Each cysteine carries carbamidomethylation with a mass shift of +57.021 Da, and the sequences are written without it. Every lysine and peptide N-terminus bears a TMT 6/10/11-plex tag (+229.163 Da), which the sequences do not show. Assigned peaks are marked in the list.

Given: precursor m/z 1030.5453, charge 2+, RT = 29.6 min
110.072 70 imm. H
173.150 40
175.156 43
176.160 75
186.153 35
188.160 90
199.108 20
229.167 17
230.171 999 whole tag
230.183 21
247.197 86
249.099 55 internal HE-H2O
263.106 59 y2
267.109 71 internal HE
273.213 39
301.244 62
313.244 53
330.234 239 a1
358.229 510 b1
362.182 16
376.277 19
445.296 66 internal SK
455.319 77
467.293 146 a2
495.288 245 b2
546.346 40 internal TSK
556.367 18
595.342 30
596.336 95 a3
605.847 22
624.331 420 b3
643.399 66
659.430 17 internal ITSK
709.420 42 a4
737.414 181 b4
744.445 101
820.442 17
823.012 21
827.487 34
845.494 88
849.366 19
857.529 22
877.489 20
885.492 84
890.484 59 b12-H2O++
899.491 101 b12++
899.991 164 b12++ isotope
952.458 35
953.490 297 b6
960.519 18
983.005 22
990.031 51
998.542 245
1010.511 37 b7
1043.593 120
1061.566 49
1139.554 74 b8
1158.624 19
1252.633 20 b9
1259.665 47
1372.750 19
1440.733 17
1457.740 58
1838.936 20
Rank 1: QHEITDGEITSKP(ox)M
Chance of being right: 65%
Competing matches: QHEITDGEITSKPM(ox) 35%
Localization is not certain.
Source protein: Sarcalumenin (Srl, Q7TQ48)
Organism: Mus musculus
Precursor neutral mass: 2059.076 Da

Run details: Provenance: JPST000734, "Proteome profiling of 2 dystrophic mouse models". Sampled organism(s): Mus musculus. Peptides were generated by digestion with trypsin. Fragmentation was carried out by HCD, with Q Exactive as the instrument.